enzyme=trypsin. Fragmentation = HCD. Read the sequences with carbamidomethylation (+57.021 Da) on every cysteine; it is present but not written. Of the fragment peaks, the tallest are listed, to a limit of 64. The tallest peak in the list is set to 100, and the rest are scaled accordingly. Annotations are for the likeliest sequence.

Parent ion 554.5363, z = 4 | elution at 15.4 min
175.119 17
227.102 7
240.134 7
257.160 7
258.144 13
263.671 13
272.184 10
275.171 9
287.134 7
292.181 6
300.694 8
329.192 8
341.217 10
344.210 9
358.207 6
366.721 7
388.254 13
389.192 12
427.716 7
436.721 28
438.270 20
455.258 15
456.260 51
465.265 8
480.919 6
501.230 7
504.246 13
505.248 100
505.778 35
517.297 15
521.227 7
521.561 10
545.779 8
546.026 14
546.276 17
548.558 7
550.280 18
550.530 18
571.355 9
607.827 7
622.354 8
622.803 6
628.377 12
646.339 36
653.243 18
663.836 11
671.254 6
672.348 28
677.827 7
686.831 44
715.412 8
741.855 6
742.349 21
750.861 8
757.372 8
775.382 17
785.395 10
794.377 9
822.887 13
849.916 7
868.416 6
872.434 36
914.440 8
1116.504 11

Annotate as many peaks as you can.
internal-EP (227.10), y2-H2O (257.16), y2-NH3 (258.14), y2 (275.17), b8++ (358.21), y3 (388.25), y7-H2O++ (427.72), y7++ (436.72), b15+++ (480.92), y4 (517.30), precursor-NH3++++ (550.28), precursor-NH3++++ isotope (550.53), b6 (571.36), b13++ (607.83), y10++ (622.80), b7 (628.38), y5 (646.34), b14-NH3++ (663.84), b14++ (672.35), y12-H2O++ (677.83), y12++ (686.83), b8 (715.41), y13-H2O++ (741.86), y13-NH3++ (742.35), y13++ (750.86), y6-H2O (757.37), y6 (775.38), b16++ (785.40), y14++ (794.38), y15++ (822.89), b17++ (849.92), y7 (872.43), b18++ (914.44), y9 (1116.50)

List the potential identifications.
KGKGSLGSQGAKDEPEEELQK
Probability correct: 99%

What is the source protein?
Treacle protein (TCOF1, Q13428), residues 1403 to 1423.

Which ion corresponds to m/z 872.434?
The annotation at m/z 872.434 is y7, which stands for the last 7 residues (PEEELQK), charge 1+.

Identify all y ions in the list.
y2, y3, y4, y5, y6, y7, y9, y10, y12, y13, y14 and y15.